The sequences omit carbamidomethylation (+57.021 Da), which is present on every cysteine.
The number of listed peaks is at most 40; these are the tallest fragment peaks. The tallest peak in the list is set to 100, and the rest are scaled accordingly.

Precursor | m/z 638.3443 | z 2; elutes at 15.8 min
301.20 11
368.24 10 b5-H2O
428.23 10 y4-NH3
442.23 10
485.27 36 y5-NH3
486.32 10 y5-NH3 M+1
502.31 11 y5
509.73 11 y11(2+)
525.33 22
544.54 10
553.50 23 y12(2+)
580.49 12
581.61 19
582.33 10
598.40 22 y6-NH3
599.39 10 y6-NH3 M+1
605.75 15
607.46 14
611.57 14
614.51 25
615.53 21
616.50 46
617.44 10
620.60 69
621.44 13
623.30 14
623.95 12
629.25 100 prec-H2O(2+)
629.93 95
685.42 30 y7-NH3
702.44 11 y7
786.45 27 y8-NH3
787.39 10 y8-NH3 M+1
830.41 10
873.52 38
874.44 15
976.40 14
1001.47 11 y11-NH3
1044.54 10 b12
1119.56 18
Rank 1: LGSGASTSLGGRGR, 0.99
PTMs: none
Calculated monoisotopic mass: 1274.6691 Da
Share of listed intensity explained: 39%
Cleavages seen: 5 of 13
Measured neutral mass: 1274.674 Da

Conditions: Conditions of this sample: run type: standard; material: synthetic tryptic peptide pool. Acquired on Orbitrap Fusion ETD with CID. The fragment scans are low resolution (about ±0.5 m/z). Material: synthetic peptides.